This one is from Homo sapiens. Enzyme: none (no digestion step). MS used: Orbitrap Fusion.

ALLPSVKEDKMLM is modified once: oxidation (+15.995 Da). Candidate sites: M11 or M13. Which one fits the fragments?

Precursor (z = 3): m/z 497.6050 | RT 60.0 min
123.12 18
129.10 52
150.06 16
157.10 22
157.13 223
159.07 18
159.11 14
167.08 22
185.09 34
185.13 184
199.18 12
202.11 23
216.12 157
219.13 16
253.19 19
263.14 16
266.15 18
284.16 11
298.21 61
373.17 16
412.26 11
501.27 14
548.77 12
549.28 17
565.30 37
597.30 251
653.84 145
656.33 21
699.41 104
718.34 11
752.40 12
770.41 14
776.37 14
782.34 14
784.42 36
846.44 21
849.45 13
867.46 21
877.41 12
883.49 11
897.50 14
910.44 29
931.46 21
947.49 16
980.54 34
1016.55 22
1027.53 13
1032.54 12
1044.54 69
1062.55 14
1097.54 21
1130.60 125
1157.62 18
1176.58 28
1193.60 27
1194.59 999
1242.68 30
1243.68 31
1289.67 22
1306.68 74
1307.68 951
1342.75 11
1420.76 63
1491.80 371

y1 at 150.06 and y2 at 263.14 can be matched with the modification on M11, but not with it on M13. The site is M11: ALLPSVKEDKM[Oxidation]LM.

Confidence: 0.99
Peak annotations: [(150.06, "y1"), (157.13, "a2"), (185.13, "b2"), (263.14, "y2"), (266.15, "internal PSV-H2O"), (284.16, "internal PSV"), (298.21, "b3"), (373.17, "internal KED"), (412.26, "internal PSVK"), (501.27, "internal KEDK"), (548.77, "y9^2"), (565.30, "y10-CH4SO^2"), (597.30, "y10^2"), (653.84, "y11^2"), (656.33, "internal PSVKED"), (718.34, "y6-CH4SO"), (782.34, "y6"), (846.44, "y7-CH4SO"), (910.44, "y7"), (1032.54, "y9-CH4SO"), (1193.60, "y10"), (1242.68, "y11-CH4SO"), (1243.68, "y11-CH4SO 13C"), (1306.68, "y11")]